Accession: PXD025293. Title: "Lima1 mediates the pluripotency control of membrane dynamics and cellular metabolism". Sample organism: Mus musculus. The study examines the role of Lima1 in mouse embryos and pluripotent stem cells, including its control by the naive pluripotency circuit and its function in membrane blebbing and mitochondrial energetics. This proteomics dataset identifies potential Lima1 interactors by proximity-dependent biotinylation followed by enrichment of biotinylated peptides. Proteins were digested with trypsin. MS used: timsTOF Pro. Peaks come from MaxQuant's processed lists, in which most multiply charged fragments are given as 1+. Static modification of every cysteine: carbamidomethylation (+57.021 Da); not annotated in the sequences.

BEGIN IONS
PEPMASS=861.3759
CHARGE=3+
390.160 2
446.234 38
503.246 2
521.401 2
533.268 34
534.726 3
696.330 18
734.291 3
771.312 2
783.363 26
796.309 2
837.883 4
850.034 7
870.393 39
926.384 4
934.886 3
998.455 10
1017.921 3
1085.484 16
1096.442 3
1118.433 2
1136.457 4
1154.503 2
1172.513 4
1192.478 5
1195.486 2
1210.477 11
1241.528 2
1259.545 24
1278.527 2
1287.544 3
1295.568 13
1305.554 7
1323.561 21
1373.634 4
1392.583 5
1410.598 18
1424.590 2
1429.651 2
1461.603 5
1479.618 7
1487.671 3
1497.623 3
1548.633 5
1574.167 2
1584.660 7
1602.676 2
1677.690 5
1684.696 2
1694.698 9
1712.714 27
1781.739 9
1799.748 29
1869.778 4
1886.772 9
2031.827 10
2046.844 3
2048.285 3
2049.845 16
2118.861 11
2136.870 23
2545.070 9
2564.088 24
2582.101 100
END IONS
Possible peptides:
- SNM(ox)HFTSSSTGGLSSSQSSYSPSSR	confident
Mods: oxidation on M3
Formula: C103H160N32O44S
Source protein: E3 ubiquitin-protein ligase KCMF1 (Kcmf1, Q80UY2)
Residues: 169-193
Taxon: Mus musculus
Observed mass: 2581.106 Da
Assignments: 390.160: int(SSSQ), 446.234: y4, 533.268: y5, 696.330: y6, 734.291: b6, 783.363: y7, 837.883: y17++, 870.393: y8, 934.886: b19-H2O++, 998.455: y9, 1085.484: y10, 1096.442: b10, 1154.503: y11-H2O, 1172.513: y11, 1192.478: b12-H2O, 1195.486: b24-H2O++, 1210.477: b12, 1241.528: y12-H2O, 1259.545: y12, 1295.568: a13, 1305.554: b13-H2O, 1323.561: b13, 1392.583: b14-H2O, 1410.598: b14, 1429.651: y14, 1479.618: b15-H2O, 1497.623: b15, 1584.660: b16, 1694.698: b17-H2O, 1712.714: b17, 1781.739: b18-H2O, 1799.748: b18, 1886.772: b19, 2031.827: b20-H2O, 2049.845: b20, 2118.861: b21-H2O, 2136.870: b21, 2582.101: precursor